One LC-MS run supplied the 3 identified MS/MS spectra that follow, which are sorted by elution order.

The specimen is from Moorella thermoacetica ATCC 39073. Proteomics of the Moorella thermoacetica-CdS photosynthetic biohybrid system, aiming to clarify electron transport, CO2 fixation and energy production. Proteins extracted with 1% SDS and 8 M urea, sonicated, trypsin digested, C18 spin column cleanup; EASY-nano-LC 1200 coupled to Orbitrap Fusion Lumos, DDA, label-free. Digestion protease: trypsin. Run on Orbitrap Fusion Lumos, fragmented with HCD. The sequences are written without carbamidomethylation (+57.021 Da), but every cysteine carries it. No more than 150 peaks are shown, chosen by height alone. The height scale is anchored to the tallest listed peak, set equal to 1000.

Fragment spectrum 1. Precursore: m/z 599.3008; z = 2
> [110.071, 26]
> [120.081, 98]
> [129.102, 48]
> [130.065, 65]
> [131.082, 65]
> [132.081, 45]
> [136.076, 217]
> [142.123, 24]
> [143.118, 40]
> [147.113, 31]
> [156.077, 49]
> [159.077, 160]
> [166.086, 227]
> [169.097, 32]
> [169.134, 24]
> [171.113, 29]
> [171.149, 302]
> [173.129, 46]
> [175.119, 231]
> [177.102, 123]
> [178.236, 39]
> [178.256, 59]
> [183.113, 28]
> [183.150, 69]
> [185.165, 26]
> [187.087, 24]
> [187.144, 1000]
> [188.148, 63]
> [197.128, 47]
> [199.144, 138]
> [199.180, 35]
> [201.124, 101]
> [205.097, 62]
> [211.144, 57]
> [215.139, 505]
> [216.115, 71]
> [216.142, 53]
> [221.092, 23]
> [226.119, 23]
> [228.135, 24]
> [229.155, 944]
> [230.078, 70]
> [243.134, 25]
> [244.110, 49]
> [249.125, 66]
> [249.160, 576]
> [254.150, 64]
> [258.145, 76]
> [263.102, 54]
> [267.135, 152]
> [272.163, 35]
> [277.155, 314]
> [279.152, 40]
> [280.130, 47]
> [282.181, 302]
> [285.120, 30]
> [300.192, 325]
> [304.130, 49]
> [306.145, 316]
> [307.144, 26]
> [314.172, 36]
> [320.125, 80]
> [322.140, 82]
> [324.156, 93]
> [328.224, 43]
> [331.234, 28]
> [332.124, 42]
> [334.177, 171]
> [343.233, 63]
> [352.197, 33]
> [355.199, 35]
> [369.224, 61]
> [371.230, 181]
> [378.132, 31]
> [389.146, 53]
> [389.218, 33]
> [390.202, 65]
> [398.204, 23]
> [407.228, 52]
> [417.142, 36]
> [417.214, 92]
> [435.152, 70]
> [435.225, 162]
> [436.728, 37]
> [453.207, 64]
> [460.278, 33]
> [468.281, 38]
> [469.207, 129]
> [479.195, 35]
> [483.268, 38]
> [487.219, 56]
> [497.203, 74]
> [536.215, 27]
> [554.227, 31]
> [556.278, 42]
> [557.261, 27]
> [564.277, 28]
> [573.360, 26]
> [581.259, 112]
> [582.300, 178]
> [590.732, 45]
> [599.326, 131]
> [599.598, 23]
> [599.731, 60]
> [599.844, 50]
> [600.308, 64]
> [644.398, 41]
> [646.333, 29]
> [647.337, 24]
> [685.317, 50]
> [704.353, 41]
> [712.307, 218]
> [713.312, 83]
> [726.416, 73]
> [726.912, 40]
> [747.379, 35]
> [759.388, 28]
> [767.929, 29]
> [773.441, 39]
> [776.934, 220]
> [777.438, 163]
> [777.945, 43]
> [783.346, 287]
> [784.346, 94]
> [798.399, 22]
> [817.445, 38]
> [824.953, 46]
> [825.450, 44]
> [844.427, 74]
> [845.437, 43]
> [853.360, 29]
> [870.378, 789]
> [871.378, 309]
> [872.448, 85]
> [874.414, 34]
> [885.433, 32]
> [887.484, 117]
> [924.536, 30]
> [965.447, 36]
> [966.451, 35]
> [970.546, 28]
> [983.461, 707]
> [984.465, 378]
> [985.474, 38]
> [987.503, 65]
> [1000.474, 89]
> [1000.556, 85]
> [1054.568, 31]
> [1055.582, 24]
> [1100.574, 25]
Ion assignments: 175.119: y1 +R; 453.207: y3 +YD; 712.307: y5 +MQ; 783.346: y6 +A; 870.378: y7 +S; 983.461: y8 +L; 215.139: b2 +TL; 328.224: b3 +L; 965.447: y8-H2O; 197.128: b2-H2O; 468.281: b5-H2O; 187.144: a2; 254.150: internal LSA-H2O; 272.163: internal LSA; 136.076: immonium Y; 188.148: a2 13C; 216.142: b2 13C; 713.312: y5 13C; 784.346: y6 13C; 871.378: y7 13C; 966.451: y8-H2O 13C; 984.465: y8 13C; 985.474: y8 13C2
First choice: TLLSAMQYDR, probability 99%
Modifications: none | Chemical formula: C51H84N14O17S | Bond coverage: 6 of 9 | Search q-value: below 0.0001 | Neutral mass: 1196.587 Da | Order taken from the database: T1-L2, M6-Q7, Y8-D9
Likely co-fragmented peptide: VVINEAIELAK, charge 2, m/z 599.85; its peaks: 147.113: y1; 199.144: b2; 331.234: y3; 460.278: y4; 573.360: y5; 644.398: y6; 773.441: y7; 887.484: y8

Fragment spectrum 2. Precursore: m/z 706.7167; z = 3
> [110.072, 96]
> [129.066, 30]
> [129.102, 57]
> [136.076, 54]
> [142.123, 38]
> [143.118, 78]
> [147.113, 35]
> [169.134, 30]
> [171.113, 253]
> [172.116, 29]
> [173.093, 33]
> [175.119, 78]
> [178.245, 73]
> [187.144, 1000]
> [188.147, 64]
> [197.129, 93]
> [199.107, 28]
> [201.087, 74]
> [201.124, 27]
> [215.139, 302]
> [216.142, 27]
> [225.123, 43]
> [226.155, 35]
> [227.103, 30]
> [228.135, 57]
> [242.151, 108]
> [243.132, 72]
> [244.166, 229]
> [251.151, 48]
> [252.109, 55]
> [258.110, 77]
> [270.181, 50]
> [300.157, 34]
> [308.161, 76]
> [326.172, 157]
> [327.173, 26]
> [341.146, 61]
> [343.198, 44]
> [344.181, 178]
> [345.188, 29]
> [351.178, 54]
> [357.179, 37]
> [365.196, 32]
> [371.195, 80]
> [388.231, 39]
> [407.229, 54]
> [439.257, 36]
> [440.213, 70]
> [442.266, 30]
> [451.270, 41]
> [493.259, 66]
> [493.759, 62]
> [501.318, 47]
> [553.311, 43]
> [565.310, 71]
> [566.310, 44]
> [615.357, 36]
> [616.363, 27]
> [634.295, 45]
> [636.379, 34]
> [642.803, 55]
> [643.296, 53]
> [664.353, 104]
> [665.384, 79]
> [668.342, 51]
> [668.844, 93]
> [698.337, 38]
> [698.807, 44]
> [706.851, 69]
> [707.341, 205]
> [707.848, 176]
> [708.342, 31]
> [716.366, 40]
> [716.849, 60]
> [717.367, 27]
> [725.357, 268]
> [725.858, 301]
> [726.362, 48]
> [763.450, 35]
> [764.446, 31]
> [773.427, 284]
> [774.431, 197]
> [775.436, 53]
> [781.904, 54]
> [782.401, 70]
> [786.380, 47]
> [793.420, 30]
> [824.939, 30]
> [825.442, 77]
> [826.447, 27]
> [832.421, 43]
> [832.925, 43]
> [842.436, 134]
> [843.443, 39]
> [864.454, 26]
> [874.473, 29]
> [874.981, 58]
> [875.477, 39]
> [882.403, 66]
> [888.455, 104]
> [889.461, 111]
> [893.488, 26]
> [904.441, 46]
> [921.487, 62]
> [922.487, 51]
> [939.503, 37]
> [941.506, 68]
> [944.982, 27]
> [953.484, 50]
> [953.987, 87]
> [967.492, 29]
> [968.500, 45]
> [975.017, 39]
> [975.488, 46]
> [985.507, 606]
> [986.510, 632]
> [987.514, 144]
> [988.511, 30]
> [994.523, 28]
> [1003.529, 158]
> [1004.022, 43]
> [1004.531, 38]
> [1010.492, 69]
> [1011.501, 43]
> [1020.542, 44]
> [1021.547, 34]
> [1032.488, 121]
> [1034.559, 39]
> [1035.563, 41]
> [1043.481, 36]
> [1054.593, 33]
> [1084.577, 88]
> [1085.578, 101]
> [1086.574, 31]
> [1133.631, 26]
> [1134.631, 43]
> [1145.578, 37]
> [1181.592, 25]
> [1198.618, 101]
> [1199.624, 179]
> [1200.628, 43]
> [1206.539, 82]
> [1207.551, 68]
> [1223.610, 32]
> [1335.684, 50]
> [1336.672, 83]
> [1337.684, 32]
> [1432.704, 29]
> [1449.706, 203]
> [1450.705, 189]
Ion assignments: 175.119: y1 +R; 388.231: y3 +NV; 501.318: y4 +I; 615.357: y5 +N; 773.427: y7 +GT; 888.455: y8 +D; 985.507: y9 +P; 493.259: y9++; 1084.577: y10 +V; 1198.618: y11 +N; 1335.684: y12 +H; 668.342: y12++; 824.939: y15++ +SLL; 874.473: y16++ +V; 171.113: b2 +LG; 242.151: b3 +A; 371.195: b4 +E; 1034.559: b10; 1133.631: b11 +V; 967.492: y9-H2O; 1181.592: y11-NH3; 716.366: y13-NH3++; 994.523: y19-NH3++; 664.353: b13-H2O++; 143.118: a2; 343.198: a4; 258.110: internal GAE; 300.157: internal AEV; 351.178: internal HNV; 357.179: internal GAEV; 365.196: internal LHN; 451.270: internal SLLH; 110.072: immonium H; 172.116: b2 13C; 493.759: y9++ 13C; 616.363: y5 13C; 774.431: y7 13C; 775.436: y7 13C2; 874.981: y16++ 13C; 875.477: y16++ 13C2; 889.461: y8 13C; 986.510: y9 13C; 987.514: y9 13C2; 988.511: y9 13C3; 1035.563: b10 13C; 1085.578: y10 13C; 1086.574: y10 13C2
First choice: LGAEVSLLHNVPDGTNINVR, probability 99%
Modifications: none | Chemical formula: C91H152N28O30 | Bond coverage: 14 of 19 | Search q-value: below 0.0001 | Neutral mass: 2117.128 Da | Order taken from the database: L1-G2, S6-L8, G14-T15, N18-V19

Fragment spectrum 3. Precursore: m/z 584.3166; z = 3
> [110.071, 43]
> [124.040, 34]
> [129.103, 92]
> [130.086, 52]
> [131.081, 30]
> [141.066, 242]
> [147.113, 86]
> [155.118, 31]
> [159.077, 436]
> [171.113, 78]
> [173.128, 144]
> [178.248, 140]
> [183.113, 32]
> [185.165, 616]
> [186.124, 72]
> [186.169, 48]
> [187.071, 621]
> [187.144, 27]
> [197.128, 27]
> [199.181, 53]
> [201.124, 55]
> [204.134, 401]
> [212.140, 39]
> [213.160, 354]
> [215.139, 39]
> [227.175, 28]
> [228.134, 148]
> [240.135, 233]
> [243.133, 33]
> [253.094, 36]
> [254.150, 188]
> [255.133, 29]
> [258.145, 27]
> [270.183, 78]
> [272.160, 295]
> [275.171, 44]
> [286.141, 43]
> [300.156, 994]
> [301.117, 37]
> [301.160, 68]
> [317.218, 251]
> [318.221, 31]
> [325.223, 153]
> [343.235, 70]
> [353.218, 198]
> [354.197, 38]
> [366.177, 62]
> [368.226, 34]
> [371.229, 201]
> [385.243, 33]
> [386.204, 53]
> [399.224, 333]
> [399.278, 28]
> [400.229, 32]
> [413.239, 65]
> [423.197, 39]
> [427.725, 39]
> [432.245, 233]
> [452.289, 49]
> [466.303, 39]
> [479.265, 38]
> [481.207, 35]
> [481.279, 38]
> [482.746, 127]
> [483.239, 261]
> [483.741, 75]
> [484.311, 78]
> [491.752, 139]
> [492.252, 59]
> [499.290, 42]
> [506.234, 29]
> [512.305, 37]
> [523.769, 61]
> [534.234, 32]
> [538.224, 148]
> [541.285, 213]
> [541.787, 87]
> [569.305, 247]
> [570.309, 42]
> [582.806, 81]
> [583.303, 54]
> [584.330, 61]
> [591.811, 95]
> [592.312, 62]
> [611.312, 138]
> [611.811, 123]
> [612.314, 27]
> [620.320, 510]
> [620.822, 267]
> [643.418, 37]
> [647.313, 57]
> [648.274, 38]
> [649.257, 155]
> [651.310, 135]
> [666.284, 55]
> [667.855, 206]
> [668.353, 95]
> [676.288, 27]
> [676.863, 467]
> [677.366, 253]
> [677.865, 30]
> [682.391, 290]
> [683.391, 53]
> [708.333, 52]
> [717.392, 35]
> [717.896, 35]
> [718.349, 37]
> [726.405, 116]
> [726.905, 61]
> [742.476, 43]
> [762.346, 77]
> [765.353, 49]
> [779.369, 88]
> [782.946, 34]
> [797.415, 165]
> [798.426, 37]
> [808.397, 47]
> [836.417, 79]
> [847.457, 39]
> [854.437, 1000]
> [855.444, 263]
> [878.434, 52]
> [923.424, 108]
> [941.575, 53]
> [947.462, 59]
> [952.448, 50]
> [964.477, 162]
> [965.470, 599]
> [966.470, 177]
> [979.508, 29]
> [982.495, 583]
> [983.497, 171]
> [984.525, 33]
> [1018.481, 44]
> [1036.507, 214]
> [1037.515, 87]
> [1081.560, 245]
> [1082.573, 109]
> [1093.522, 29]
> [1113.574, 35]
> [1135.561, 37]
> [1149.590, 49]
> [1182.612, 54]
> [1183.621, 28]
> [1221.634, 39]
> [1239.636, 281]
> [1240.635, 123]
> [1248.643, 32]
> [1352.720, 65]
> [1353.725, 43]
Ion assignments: 147.113: y1 +K; 204.134: y2 +G; 317.218: y3 +I; 432.245: y4 +D; 569.305: y5 +H; 682.391: y6 +L; 797.415: y7 +D; 854.437: y8 +G; 427.725: y8++; 982.495: y9 +Q; 491.752: y9++; 1081.560: y10 +V; 541.285: y10++; 1182.612: y11 +T; 591.811: y11++; 1239.636: y12 +G; 620.320: y12++; 1352.720: y13 +L; 676.863: y13++; 782.946: y15++ +IV; 847.457: y16++ +E; 187.071: b2 +GE; 300.156: b3 +I; 399.224: b4 +V; 512.305: b5 +L; 129.103: y1-H2O; 130.086: y1-NH3; 186.124: y2-H2O; 964.477: y9-H2O; 965.470: y9-NH3; 482.746: y9-H2O++; 483.239: y9-NH3++; 1221.634: y12-H2O; 611.312: y12-H2O++; 667.855: y13-H2O++; 717.392: y14-H2O++; 159.077: a2; 272.160: a3; 371.229: a4; 484.311: a5; 171.113: internal LG; 173.128: internal TV-CO; 183.113: internal TV-H2O; 185.165: internal IV-CO; 201.124: internal TV; 213.160: internal IV; 215.139: internal EI-CO; 228.134: internal VQ; 240.135: internal GTV-H2O; 243.133: internal EI; 253.094: internal HD; 258.145: internal GTV; 270.183: internal VLG; 286.141: internal GDL; 301.117: internal QGD; 366.177: internal DLH; 386.204: internal GTVQ; 423.197: internal GDLH; 479.265: internal LHDI; 481.207: internal DLHD; 110.071: immonium H; 186.169: internal IV-CO 13C; 301.160: b3 13C; 318.221: y3 13C; 400.229: b4 13C; 483.741: y9-NH3++ 13C; 492.252: y9++ 13C; 541.787: y10++ 13C; 570.309: y5 13C; 592.312: y11++ 13C; 611.811: y12-H2O++ 13C; 612.314: y12-H2O++ 13C2; 620.822: y12++ 13C; 668.353: y13-H2O++ 13C; 677.366: y13++ 13C; 677.865: y13++ 13C2; 683.391: y6 13C; 717.896: y14-H2O++ 13C; 855.444: y8 13C; 966.470: y9-NH3 13C; 983.497: y9 13C; 1183.621: y11 13C; 1240.635: y12 13C; 1353.725: y13 13C
First choice: GEIVLGTVQGDLHDIGK, probability 99%
Modifications: none | Chemical formula: C76H127N21O26 | Bond coverage: 16 of 16 | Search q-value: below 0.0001 | Neutral mass: 1749.928 Da | Order taken from the database: none